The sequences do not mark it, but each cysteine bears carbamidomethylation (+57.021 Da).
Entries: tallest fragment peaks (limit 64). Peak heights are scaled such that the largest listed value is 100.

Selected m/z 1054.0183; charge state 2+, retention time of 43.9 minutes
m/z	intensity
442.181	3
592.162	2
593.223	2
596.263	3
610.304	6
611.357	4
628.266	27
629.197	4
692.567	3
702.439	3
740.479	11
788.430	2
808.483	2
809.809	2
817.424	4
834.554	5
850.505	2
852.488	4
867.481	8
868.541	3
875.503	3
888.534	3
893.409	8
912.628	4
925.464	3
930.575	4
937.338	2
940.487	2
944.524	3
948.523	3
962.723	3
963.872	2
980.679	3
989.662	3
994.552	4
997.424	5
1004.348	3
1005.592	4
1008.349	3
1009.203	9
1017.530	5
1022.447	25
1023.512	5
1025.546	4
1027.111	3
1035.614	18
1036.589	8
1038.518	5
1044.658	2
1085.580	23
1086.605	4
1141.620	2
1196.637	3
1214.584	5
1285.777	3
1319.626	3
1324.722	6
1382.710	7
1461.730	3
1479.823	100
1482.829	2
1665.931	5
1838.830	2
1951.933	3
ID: PSQEGEPPAEPSIYATLAIH (long shot)
Observed mass: 2106.022 Da
Interpreted peaks:
442.181	3	unknown
592.162	2	unknown
593.223	2	unknown
596.263	3	unknown
610.304	6	unknown
611.357	4	unknown
628.266	27	b6
629.197	4	unknown
692.567	3	unknown
702.439	3	unknown
740.479	11	unknown
788.430	2	y7
808.483	2	unknown
809.809	2	unknown
817.424	4	unknown
834.554	5	unknown
850.505	2	unknown
852.488	4	unknown
867.481	8	unknown
868.541	3	unknown
875.503	3	unknown
888.534	3	unknown
893.409	8	b9
912.628	4	unknown
925.464	3	unknown
930.575	4	unknown
937.338	2	unknown
940.487	2	unknown
944.524	3	unknown
948.523	3	unknown
962.723	3	unknown
963.872	2	unknown
980.679	3	unknown
989.662	3	unknown
994.552	4	unknown
997.424	5	unknown
1004.348	3	unknown
1005.592	4	unknown
1008.349	3	unknown
1009.203	9	unknown
1017.530	5	unknown
1022.447	25	b10
1023.512	5	unknown
1025.546	4	unknown
1027.111	3	unknown
1035.614	18	unknown
1036.589	8	unknown
1038.518	5	unknown
1044.658	2	unknown
1085.580	23	y10
1086.605	4	unknown
1141.620	2	unknown
1196.637	3	y11-H2O
1214.584	5	unknown
1285.777	3	unknown
1319.626	3	b13
1324.722	6	unknown
1382.710	7	y13
1461.730	3	unknown
1479.823	100	unknown
1482.829	2	unknown
1665.931	5	unknown
1838.830	2	unknown
1951.933	3	b19

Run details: The sample: run type: standard; material: synthetic tryptic peptide pool. Mass spectrometer: Orbitrap Fusion ETD. Fragmentation method: CID. These are synthetic peptides, not a digest.